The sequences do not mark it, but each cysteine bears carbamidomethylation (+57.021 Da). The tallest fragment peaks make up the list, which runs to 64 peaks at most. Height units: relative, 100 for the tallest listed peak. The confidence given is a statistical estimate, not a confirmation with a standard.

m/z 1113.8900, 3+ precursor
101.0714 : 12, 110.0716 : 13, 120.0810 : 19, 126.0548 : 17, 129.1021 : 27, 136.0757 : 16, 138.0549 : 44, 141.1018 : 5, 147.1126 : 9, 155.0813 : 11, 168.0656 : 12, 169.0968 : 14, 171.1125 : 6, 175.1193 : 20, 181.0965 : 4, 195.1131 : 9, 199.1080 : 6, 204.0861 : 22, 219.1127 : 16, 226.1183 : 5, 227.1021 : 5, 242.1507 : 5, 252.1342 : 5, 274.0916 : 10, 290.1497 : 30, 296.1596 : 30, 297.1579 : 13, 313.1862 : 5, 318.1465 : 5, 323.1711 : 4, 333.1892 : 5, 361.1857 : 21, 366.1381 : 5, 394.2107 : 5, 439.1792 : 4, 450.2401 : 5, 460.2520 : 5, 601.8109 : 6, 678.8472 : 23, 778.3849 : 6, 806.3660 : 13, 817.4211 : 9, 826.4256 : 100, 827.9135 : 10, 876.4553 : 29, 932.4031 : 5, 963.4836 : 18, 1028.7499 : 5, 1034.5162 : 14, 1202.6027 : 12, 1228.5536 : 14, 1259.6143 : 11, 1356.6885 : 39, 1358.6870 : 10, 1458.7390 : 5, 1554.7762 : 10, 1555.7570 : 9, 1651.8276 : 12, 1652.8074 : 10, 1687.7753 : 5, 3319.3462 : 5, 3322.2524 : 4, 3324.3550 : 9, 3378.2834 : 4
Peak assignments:
- 175.1193: y1 +R
- 876.4553: y7
- 963.4836: y8 +S
- 1034.5162: y9 +A
- 1202.6027: y11 +PA
- 601.8109: y11^2
- 1259.6143: y12 +G
- 1356.6885: y13 +P
- 678.8472: y13^2
- 1554.7762: y15 +PT
- 1651.8276: y16 +P
- 826.4256: y16^2
- 219.1127: b2 +AF
- 290.1497: b3 +A
- 361.1857: b4 +A
- 460.2520: b5 +V
- 1687.7753: b17
- 817.4211: y16-H2O^2
- 333.1892: a4
- 141.1018: int. AP-CO
- 155.0813: int. PG
- 169.0968: int. AP
- 171.1125: int. AV
- 181.0965: int. PT-H2O
- 195.1131: int. PP
- 199.1080: int. PT
- 226.1183: int. QP
- 227.1021: int. PE
- 242.1507: int. QL
- 252.1342: int. PGP
- 296.1596: int. PPT
- 323.1711: int. QPP
- 439.1792: int. PPED
- 101.0714: immonium Q
- 110.0716: immonium H
- 120.0810: immonium F
Peptide call: AFAAVPTSHPPEDAPAQPPTPGPAASPEQLSFR at M+1
Reliability: highly likely
Molecular formula: C150H224N40O47; Bond coverage: 13 of 32; Protein: Protein scribble homolog (SCRIB, Q14160); Location: 1323-1355; Stretches of unproven order: A1-F2, P6-Q17, P19-T20, P23-A24, P27-F32

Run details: The sample was prepared from Homo sapiens. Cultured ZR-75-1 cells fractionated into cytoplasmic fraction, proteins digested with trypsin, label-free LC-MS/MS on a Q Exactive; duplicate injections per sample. Sample conditions: strain: ZR-75-1; material: cultured breast cancer cells; health: breast carcinoma cell line; method: label-free LC-MS/MS, Q Exactive. Protease for the digest: trypsin. Fragmentation method: HCD.